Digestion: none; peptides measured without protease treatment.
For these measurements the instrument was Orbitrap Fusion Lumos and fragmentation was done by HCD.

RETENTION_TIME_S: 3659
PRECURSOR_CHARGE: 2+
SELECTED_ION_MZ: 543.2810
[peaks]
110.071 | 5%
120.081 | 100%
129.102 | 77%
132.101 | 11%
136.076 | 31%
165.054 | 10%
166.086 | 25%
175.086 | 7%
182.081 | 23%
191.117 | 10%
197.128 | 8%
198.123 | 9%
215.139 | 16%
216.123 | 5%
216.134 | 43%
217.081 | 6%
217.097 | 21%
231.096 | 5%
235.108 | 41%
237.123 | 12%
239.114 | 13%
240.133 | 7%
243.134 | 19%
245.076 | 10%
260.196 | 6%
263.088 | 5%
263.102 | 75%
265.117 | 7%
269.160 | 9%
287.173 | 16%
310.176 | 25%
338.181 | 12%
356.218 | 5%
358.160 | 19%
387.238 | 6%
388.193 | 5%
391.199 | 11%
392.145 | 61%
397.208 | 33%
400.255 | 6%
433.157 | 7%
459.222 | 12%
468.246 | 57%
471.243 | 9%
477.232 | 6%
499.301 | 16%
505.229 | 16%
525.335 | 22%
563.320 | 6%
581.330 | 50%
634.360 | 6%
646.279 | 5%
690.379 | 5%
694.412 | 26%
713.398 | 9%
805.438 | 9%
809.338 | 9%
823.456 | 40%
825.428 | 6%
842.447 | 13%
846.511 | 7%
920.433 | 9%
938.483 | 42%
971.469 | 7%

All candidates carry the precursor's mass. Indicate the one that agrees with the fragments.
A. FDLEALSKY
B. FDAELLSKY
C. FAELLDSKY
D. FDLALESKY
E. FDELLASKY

Which one? E, FDELLASKY. b and y ions that find a matching peak: 8 for A, 6 for B, 4 for C, 6 for D and 11 for E.

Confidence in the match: high, 99%
Labelled peaks: y1 (182.081), y2 (310.176), y3 (397.208), y4 (468.246), y5 (581.330), y6 (694.412), y7 (823.456), y8 (938.483), b2 (263.102), b3 (392.145), b4 (505.229), y5-H2O (563.320), y7-H2O (805.438), a2 (235.108), a4 (477.232), SK-H2O internal (198.123), EL-CO internal (215.139), SK internal (216.134), DE-CO internal (217.081), EL internal (243.134), DE internal (245.076), ASK-H2O internal (269.160), ASK internal (287.173), ELL internal (356.218), DEL internal (358.160), LASK internal (400.255), DELL internal (471.243), immonium F (120.081), immonium Y (136.076)